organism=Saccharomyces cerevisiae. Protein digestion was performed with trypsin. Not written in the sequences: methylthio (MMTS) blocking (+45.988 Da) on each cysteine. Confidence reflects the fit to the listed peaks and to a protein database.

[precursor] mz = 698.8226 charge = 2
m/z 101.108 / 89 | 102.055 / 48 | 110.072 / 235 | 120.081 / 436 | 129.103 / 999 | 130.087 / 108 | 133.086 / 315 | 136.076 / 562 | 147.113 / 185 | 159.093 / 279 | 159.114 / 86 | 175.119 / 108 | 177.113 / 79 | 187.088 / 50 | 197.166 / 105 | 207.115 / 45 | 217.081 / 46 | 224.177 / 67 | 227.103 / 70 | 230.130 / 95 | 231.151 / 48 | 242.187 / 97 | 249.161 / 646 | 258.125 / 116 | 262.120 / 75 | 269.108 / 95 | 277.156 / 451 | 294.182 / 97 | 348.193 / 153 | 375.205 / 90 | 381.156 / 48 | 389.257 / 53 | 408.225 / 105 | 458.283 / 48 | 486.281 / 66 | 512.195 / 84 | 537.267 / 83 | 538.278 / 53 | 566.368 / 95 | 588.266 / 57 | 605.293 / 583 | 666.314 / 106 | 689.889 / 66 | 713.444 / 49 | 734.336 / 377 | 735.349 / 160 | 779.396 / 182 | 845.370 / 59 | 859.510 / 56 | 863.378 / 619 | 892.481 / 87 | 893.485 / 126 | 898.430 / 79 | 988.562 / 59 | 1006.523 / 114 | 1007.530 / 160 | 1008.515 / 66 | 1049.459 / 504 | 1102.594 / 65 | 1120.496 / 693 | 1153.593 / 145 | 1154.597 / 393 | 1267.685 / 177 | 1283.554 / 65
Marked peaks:
- 175.119: y1+ +R
- 605.293: y5+
- 734.336: y6+ +E
- 863.378: y7+ +E
- 1049.459: y8+ +W
- 1120.496: y9+ +A
- 1283.554: y10+ +Y
- 277.156: b2+ +LY
- 348.193: b3+ +A
- 588.266: y5-NH3+
- 845.370: y7-H2O+
- 249.161: a2+
- 227.103: internal EP
- 230.130: internal AW-CO
- 258.125: internal AW
- 102.055: imm(E)
- 136.076: imm(Y)
- 159.093: imm(W)
Interpretation: LYAWEEPMMAR
Match confidence: 99%
Modified residues: none
Error: -0.6 ppm
Intensity explained: 47%
Taxon: Saccharomyces cerevisiae
Observed mass: 1395.631 Da
Further peaks fit a co-eluting peptide: KLFNLLEENFK (2+, m/z 697.89): y1+ 147.113, b2+ 242.187, y2+ 294.182, b3+ 389.257, y3+ 408.225, y4+ 537.267, y5+ 666.314, y6+ 779.396, y7+ 892.481, y8+ 1006.523, y9+ 1153.593